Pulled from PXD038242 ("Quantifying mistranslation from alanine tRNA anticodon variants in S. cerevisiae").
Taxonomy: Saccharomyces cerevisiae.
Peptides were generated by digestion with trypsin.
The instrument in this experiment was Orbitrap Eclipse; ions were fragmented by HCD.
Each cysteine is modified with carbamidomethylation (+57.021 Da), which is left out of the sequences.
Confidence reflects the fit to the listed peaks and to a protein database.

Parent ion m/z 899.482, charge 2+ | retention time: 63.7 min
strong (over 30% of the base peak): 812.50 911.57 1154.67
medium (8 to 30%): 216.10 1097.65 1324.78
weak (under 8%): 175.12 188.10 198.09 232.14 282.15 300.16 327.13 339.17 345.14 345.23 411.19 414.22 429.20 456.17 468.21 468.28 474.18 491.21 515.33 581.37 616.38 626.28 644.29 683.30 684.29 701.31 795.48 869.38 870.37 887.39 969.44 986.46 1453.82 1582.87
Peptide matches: {"NTEEK(+42.01)GWVPVTK(+42.01)LGR": 0.90}
Modifications: acetylation on K5 and acetylation on K12; Calculated monoisotopic mass: 1796.9421 Da; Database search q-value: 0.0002; Taxon: Saccharomyces cerevisiae; Precursor neutral mass: 1796.949 Da; Order not fixed by the main ion series: N1-T2, P9-V10
Ion assignments: 812.50 = y7 | 1154.67 = y10 | 911.57 = y8 | 1097.65 = y9 | 1324.78 = y11 | 216.10 = b2 | 1453.82 = y12 | 616.38 = y5 | 474.18 = b4 | 411.19 = internal-EEK(+42.01)-H2O | 232.14 = y2 | 345.23 = y3 | 327.13 = b3-H2O | 795.48 = y7-NH3 | 414.22 = internal-K(+42.01)GW | 345.14 = b3 | 515.33 = y4 | 870.37 = b7-NH3 | 300.16 = internal-EK(+42.01) | 429.20 = internal-EEK(+42.01) | 282.15 = internal-EK(+42.01)-H2O | 198.09 = b2-H2O | 456.17 = b4-H2O | 701.31 = b6 | 644.29 = b5 | 626.28 = b5-H2O | 986.46 = b8 | 887.39 = b7 | 1582.87 = y13 | 188.10 = a2 | 684.29 = b6-NH3 | 683.30 = b6-H2O | 869.38 = b7-H2O | 468.28 = internal-PVTK(+42.01) | 969.44 = b8-NH3 | 175.12 = y1 | 581.37 = internal-PVTK(+42.01)L